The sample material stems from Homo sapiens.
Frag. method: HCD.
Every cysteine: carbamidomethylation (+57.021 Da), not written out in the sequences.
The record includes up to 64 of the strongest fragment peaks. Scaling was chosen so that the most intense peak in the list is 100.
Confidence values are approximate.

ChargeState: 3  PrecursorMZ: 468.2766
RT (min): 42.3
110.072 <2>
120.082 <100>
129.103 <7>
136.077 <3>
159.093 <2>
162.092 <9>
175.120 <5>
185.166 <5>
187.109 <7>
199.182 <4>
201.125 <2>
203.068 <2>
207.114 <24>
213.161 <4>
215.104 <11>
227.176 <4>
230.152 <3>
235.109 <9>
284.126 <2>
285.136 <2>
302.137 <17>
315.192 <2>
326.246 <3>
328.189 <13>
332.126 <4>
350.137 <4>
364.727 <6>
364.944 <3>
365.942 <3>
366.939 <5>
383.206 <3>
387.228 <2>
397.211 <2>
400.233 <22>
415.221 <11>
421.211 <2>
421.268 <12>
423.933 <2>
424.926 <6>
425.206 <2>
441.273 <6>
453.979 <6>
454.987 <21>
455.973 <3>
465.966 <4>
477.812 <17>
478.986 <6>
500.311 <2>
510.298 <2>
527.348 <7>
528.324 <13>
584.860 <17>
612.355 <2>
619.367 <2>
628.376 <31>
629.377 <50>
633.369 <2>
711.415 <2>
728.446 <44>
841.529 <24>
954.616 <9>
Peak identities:
| m/z | ion |
|---|---|
| 175.120 | y1 |
| 400.233 | y3 |
| 528.324 | y4 |
| 629.377 | y5 |
| 315.192 | y5++ |
| 728.446 | y6 |
| 364.727 | y6++ |
| 841.529 | y7 |
| 421.268 | y7++ |
| 954.616 | y8 |
| 477.812 | y8++ |
| 527.348 | y9++ |
| 584.860 | y10++ |
| 628.376 | y11++ |
| 235.109 | b2 |
| 350.137 | b3 |
| 383.206 | y3-NH3 |
| 612.355 | y5-NH3 |
| 711.415 | y6-NH3 |
| 619.367 | y11-H2O++ |
| 332.126 | b3-H2O |
| 207.114 | a2 |
| 185.166 | int(VL-CO) |
| 187.109 | int(DV-CO) |
| 199.182 | int(LL-CO) |
| 201.125 | int(VT) |
| 203.068 | int(SD) |
| 213.161 | int(VL) |
| 215.104 | int(DV) |
| 227.176 | int(LL) |
| 230.152 | int(TK) |
| 284.126 | int(SDV-H2O) |
| 302.137 | int(SDV) |
| 326.246 | int(VLL) |
| 328.189 | int(DVL) |
| 415.221 | int(SDVL) |
| 441.273 | int(DVLL) |
| 120.082 | immonium F |
Proposed peptide: FSDVLLVTKPQR (0.99)
PTMs: none
Elemental formula: C64H107N17O18
Monoisotopic mass: 1401.7980 Da
Matched intensity: 84%
Backbone bonds with an ion: 10 of 11
Species: Homo sapiens
Precursor neutral mass: 1401.808 Da